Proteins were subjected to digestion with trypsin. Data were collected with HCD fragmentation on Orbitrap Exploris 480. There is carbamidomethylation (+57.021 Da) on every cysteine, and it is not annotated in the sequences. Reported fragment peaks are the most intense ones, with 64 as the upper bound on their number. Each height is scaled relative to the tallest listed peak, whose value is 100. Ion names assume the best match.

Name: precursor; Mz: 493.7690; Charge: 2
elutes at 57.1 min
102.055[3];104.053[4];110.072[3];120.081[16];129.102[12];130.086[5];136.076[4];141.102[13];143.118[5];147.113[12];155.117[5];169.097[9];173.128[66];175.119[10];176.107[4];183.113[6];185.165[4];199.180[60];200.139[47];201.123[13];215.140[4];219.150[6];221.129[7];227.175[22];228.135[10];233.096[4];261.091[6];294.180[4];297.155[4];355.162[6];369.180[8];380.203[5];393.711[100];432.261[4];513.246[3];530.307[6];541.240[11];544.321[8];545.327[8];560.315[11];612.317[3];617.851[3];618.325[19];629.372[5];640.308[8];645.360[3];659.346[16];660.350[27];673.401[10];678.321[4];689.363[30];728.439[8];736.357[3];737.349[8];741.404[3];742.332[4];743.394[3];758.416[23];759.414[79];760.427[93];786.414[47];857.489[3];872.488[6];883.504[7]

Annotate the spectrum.
y1 147.113
y3 432.261
y5 618.325
y6 689.363
y7 786.414
y7++ 393.711
b2 201.123
y1-H2O 129.102
y1-NH3 130.086
b2-H2O 183.113
a2 173.128
int. PAGE 355.162
int. PAGEW 541.240
int. PAGEWV 640.308
immonium E 102.055

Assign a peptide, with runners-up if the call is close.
{"SLPAGEWVK": "99%"}
Another precursor seems to contribute: MEVVNALGR/2 at m/z 494.77, with y1 175.119, b2 261.091, y5 530.307, y6 629.372, y7 728.439, y8 857.489